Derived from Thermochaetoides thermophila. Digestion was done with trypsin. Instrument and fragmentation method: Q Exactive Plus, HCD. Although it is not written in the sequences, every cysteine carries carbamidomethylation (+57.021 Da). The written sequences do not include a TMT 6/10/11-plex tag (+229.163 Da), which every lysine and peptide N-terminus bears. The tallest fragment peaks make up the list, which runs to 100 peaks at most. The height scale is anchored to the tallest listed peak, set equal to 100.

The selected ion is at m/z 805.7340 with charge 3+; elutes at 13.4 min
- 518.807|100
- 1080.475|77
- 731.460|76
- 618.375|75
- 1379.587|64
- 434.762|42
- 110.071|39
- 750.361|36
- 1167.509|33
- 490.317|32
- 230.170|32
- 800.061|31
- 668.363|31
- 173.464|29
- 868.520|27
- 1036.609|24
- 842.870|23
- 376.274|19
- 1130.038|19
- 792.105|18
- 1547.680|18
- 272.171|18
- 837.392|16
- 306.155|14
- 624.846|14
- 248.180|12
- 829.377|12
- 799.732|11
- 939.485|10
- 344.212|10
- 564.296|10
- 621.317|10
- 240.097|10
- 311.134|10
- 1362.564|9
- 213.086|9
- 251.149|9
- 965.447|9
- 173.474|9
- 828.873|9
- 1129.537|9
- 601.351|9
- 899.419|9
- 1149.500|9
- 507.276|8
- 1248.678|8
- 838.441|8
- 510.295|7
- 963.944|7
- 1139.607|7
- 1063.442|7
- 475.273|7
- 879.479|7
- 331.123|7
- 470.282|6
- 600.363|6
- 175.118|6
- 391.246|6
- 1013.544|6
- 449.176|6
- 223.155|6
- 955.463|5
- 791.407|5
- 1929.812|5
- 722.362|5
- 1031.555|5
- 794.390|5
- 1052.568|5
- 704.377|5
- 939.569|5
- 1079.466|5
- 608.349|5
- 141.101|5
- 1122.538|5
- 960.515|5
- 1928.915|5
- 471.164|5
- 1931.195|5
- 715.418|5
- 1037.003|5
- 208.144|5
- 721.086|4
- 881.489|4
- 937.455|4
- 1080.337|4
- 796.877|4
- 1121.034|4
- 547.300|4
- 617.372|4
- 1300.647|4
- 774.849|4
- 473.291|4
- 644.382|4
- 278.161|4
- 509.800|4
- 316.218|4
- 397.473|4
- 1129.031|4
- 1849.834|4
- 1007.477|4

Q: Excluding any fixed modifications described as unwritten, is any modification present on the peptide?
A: No modification to report.

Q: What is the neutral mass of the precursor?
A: It comes to 2414.180 Da, via (m/z − 1.00728) × 3.

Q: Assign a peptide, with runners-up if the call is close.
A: NYGGESQDSPDPAHLQNK [99%]

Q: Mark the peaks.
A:
y1	376.274
y2	490.317
y3	618.375
y4	731.460
y5	868.520
y5^2	434.762
y6^2	470.282
y7	1036.609
y7^2	518.807
y9	1248.678
y9^2	624.846
y10^2	668.363
b1	344.212
b2	507.276
b3	564.296
b4	621.317
b5	750.361
b6	837.392
b7	965.447
b8	1080.475
b9	1167.509
b11	1379.587
b13	1547.680
b14^2	842.870
b15^2	899.419
y2-NH3	473.291
y3-H2O	600.363
y3-NH3	601.351
y7-NH3^2	510.295
b8-NH3	1063.442
b9-H2O	1149.500
b11-NH3	1362.564
a1	316.218
a5	722.362
a7	937.455
precursor-H2O^3	799.732
precursor-NH3^3	800.061
int(PD)	213.086
int(HL-CO)	223.155
int(HL)	251.149
int(PAH)	306.155
int(SQD)	331.123
int(PAHLQ)	547.300
immonium H	110.071
tag ion	230.170

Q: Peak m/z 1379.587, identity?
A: The peak at m/z 1379.587 is b11: the first 11 residues (NYGGESQDSPD), charge 1+.

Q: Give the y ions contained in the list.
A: y1, y2, y3, y4, y5, y6, y7, y9 and y10.